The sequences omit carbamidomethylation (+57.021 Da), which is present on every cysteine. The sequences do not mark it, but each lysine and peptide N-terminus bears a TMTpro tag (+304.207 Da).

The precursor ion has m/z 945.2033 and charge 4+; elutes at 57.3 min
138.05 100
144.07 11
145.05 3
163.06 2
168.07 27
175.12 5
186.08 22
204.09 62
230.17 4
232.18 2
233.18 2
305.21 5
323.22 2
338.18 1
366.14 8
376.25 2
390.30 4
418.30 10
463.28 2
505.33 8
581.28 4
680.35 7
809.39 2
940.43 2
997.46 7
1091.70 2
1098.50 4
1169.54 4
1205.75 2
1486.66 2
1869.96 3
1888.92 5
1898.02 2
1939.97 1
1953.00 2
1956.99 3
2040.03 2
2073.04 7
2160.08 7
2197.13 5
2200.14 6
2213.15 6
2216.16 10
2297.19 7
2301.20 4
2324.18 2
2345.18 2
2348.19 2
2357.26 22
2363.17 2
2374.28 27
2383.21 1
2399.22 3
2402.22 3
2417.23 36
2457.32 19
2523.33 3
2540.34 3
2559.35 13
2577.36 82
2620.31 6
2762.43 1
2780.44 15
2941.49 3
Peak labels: [(138.05, "ox HexNAc fragment"), (144.07, "ox HexNAc fragment"), (168.07, "ox HexNAc-2H2O"), (175.12, "y1"), (186.08, "ox HexNAc-H2O"), (204.09, "ox HexNAc"), (305.21, "cleaved tag"), (338.18, "y2"), (366.14, "ox HexHexNAc"), (390.30, "a1"), (418.30, "b1"), (505.33, "b2"), (581.28, "y4"), (680.35, "y5"), (809.39, "y6"), (940.43, "y7"), (997.46, "y8"), (1091.70, "b5"), (1098.50, "y9"), (1169.54, "y10"), (1205.75, "b6"), (1869.96, "y14"), (1939.97, "y15-NH3"), (1956.99, "y15"), (2374.28, "Y0"), (2577.36, "Y1"), (2780.44, "Y2")]
Suggested sequence: ISPGKNATGMEVGWYR, glycosylated (about 1404 Da of glycan, composition uncertain) (confidence 0.90)
Observed mass: 3776.784 Da

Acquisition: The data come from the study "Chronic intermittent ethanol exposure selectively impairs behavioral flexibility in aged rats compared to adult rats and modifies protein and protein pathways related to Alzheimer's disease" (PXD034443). Taxon: Rattus norvegicus. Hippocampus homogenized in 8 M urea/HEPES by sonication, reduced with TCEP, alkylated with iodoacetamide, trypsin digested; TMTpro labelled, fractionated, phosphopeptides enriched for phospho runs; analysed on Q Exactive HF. Sample conditions: material: hippocampus; time: aged (70 weeks old at start); tmt mix: ethanol gavage and water gavage rats; fraction: 11. Proteolysis: trypsin. Measured on Q Exactive HF.